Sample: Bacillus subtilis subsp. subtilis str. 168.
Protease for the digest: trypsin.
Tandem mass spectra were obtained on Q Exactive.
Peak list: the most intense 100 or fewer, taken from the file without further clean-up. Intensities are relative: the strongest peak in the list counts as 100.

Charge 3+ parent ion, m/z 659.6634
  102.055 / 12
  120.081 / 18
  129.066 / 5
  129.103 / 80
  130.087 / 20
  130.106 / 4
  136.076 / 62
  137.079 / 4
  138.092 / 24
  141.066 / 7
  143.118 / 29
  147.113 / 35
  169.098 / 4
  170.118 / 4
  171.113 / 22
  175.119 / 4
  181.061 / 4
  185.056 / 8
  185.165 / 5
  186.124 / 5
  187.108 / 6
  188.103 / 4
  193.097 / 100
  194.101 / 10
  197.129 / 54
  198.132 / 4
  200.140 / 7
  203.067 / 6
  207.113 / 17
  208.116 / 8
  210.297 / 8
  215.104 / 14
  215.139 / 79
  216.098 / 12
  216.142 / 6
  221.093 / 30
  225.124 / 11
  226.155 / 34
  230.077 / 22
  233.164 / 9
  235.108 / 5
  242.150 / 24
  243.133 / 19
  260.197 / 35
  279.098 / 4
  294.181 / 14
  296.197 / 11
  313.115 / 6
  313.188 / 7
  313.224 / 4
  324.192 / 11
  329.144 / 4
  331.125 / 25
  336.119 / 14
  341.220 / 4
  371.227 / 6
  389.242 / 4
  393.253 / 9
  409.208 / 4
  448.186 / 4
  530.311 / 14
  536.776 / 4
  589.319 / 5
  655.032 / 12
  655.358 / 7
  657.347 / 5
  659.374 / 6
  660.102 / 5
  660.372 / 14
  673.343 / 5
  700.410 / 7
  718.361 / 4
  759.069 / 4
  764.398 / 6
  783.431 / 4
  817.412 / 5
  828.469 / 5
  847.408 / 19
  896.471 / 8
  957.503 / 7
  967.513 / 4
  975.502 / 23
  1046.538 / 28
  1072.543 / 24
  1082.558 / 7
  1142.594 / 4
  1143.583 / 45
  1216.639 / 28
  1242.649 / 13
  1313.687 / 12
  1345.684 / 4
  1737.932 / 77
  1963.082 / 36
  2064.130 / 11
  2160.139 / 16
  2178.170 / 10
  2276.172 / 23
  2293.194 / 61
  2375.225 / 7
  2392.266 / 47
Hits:
1. GYDSAGIAVAN[+0.9840]EQGIHVFK: 0.99
Modifications: deamidation on N11
Elemental formula: C88H133N23O29
Calculated monoisotopic mass: 1975.9640 Da
Cleavages seen: 12 of 18
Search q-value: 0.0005
Observed mass: 1975.968 Da
Fragment annotation: a2 (193.097), y1-H2O (129.103), immonium Y (136.076), y3^2 (197.129), y10 (1143.583), y1 (147.113), b2 (221.093), internal DSAG (331.125), y9 (1072.543), internal AGI (242.150), y1-NH3 (130.087), immonium F (120.081), y4 (530.311), b3 (336.119), y2 (294.181), y11 (1242.649), immonium E (102.055), y12 (1313.687), internal SAG (216.098), a2 iso1 (194.101), y3 (393.253), y6 (700.410), internal AGIA (313.188), y7 (828.469), y12^2 (657.347), internal GIAV (341.220), immonium Y iso1 (137.079), y9^2 (536.776), y1-H2O iso1 (130.106)